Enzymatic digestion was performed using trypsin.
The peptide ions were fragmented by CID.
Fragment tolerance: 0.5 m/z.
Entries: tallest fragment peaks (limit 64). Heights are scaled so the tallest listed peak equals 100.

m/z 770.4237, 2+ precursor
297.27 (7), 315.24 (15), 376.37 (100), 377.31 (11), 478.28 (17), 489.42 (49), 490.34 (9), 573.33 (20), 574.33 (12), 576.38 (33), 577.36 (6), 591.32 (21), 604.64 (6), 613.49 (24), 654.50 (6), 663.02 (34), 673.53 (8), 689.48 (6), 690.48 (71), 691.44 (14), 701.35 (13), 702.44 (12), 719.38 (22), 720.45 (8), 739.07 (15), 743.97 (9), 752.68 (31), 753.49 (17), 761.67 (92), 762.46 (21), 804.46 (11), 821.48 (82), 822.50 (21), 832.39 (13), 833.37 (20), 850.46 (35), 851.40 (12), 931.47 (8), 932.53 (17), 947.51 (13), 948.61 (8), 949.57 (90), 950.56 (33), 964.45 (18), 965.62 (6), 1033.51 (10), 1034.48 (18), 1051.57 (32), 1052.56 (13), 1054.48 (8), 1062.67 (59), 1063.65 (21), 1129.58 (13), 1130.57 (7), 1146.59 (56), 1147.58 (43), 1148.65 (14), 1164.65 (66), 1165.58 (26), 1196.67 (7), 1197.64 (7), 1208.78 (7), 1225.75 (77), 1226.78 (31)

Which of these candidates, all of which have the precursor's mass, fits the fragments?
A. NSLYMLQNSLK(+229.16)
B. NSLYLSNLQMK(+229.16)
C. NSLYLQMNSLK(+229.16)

Pick C, NSLYLQMNSLK(+229.16). Count the b and y ions that match: 14 for A, 10 for B and 17 for C.

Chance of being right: 99%
Ions assigned: b3-H2O+ 297.27 | b3+ 315.24 | y1+ 376.37 | y1+ 13C 377.31 | b4+ 478.28 | y2+ 489.42 | y2+ 13C 490.34 | b5-H2O+ 573.33 | y3+ 576.38 | y3+ 13C 577.36 | b5+ 591.32 | y8++ 613.49 | y4-NH3+ 673.53 | y4+ 690.48 | y4+ 13C 691.44 | b6-H2O+ 701.35 | b6+ 719.38 | b6+ 13C 720.45 | precursor-H2O++ 761.67 | y5-NH3+ 804.46 | y5+ 821.48 | y5+ 13C 822.50 | b7-H2O+ 832.39 | b7-NH3+ 833.37 | b7+ 850.46 | b7+ 13C 851.40 | y6-H2O+ 931.47 | y6-NH3+ 932.53 | b8-NH3+ 947.51 | b8-NH3+ 13C 948.61 | y6+ 949.57 | y6+ 13C 950.56 | b8+ 964.45 | b8+ 13C 965.62 | b9-H2O+ 1033.51 | b9-NH3+ 1034.48 | b9+ 1051.57 | b9+ 13C 1052.56 | y7+ 1062.67 | y7+ 13C 1063.65 | b10-H2O+ 1146.59 | b10-H2O+ 13C 1147.58 | b10+ 1164.65 | b10+ 13C 1165.58 | y8-NH3+ 1208.78 | y8+ 1225.75 | y8+ 13C 1226.78